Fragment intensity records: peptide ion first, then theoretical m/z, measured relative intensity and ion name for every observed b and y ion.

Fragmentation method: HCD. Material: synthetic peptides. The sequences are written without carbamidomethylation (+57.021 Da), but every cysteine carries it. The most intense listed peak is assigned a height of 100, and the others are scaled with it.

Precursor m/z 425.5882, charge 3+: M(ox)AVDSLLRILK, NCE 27
- 147.11 (40) [y1],
- 219.08 (21) [b2],
- 260.20 (10) [y2],
- 265.19 (3) [y4++],
- 318.15 (9) [b3],
- 321.74 (25) [y5++],
- 373.28 (4) [y3],
- 378.28 (14) [y6++],
- 421.79 (55) [y7++],
- 451.74 (14) [b8++],
- 479.31 (100) [y8++],
- 528.84 (84) [y9++],
- 564.36 (44) [y10++],
- 642.47 (20) [y5],
- 755.55 (6) [y6],
- 842.58 (12) [y7],
- 957.61 (19) [y8]

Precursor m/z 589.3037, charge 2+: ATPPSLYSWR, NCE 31
- 173.09 (2) [b2],
- 175.12 (1) [y1],
- 448.23 (2) [y3],
- 454.73 (19) [y7++],
- 503.26 (100) [y8++],
- 611.29 (5) [y4],
- 724.38 (3) [y5],
- 811.41 (8) [y6],
- 908.46 (24) [y7],
- 1005.52 (9) [y8]

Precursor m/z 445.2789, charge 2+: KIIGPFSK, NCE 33
- 147.11 (52) [y1],
- 234.14 (35) [y2],
- 242.19 (10) [b2],
- 355.27 (6) [b3],
- 381.21 (6) [y3],
- 412.29 (4) [b4],
- 478.27 (33) [y4],
- 535.29 (81) [y5],
- 648.37 (100) [y6],
- 656.41 (4) [b6],
- 761.46 (46) [y7]

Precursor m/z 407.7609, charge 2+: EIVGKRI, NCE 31
- 237.16 (5) [y4++],
- 243.13 (14) [b2],
- 286.70 (22) [y5++],
- 288.20 (6) [y2],
- 342.21 (19) [b6++],
- 343.24 (3) [y6++],
- 416.30 (6) [y3],
- 473.32 (93) [y4],
- 572.39 (100) [y5],
- 683.42 (3) [b6],
- 685.47 (3) [y6]

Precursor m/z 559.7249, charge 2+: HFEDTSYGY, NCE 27
- 182.08 (81) [y1],
- 239.10 (100) [y2],
- 285.13 (14) [b2],
- 402.17 (10) [y3],
- 414.18 (4) [b3],
- 469.19 (1) [b8++],
- 529.20 (9) [b4],
- 630.25 (12) [b5],
- 717.28 (48) [b6],
- 880.35 (37) [b7],
- 937.37 (45) [b8]

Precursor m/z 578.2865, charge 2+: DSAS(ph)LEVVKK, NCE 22
- 147.11 (50) [y1],
- 203.07 (18) [b2],
- 275.21 (27) [y2],
- 374.28 (30) [y3],
- 441.10 (6) [b4],
- 441.74 (7) [y7++],
- 473.34 (19) [y4],
- 477.26 (24) [y8++],
- 520.77 (100) [y9++],
- 602.39 (26) [y5],
- 683.23 (11) [b6],
- 715.47 (20) [y6],
- 782.30 (9) [b7],
- 881.37 (11) [b8],
- 882.47 (14) [y7]

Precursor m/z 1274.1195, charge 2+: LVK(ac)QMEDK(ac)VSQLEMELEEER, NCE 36
- 175.12 (45) [y1],
- 304.16 (37) [y2],
- 383.27 (55) [b3],
- 433.20 (41) [y3],
- 562.25 (28) [y4],
- 642.36 (5) [b5],
- 675.33 (53) [y5],
- 804.37 (25) [y6],
- 935.41 (55) [y7],
- 1064.46 (33) [y8],
- 1177.54 (35) [y9],
- 1305.60 (19) [y10],
- 1392.63 (100) [y11],
- 1491.70 (35) [y12],
- 1661.81 (17) [y13]

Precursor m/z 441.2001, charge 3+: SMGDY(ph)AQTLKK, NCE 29
- 147.11 (27) [y1],
- 219.08 (13) [b2],
- 275.21 (20) [y2],
- 388.29 (11) [y3],
- 466.24 (28) [y7++],
- 489.34 (25) [y4],
- 523.75 (16) [y8++],
- 552.26 (100) [y9++],
- 617.40 (12) [y5],
- 617.78 (10) [y10++],
- 634.16 (2) [b5],
- 688.44 (20) [y6],
- 931.46 (11) [y7],
- 1103.51 (2) [y9]

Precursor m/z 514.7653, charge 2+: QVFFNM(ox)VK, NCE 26
- 147.11 (10) [y1],
- 228.13 (21) [b2],
- 246.18 (6) [y2],
- 327.67 (6) [y5++],
- 375.20 (3) [b3],
- 393.22 (9) [y3],
- 401.20 (47) [y6++],
- 507.26 (60) [y4],
- 654.33 (66) [y5],
- 801.40 (100) [y6],
- 900.46 (5) [y7]

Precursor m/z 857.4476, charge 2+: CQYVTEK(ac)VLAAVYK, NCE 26
- 147.11 (6) [y1],
- 289.10 (71) [b2],
- 310.18 (22) [y2],
- 409.24 (8) [y3],
- 452.16 (63) [b3],
- 480.28 (19) [y4],
- 551.23 (27) [b4],
- 551.32 (17) [y5],
- 664.40 (21) [y6],
- 763.47 (7) [y7],
- 933.58 (19) [y8],
- 1062.62 (24) [y9],
- 1163.67 (100) [y10],
- 1262.74 (44) [y11],
- 1425.80 (47) [y12]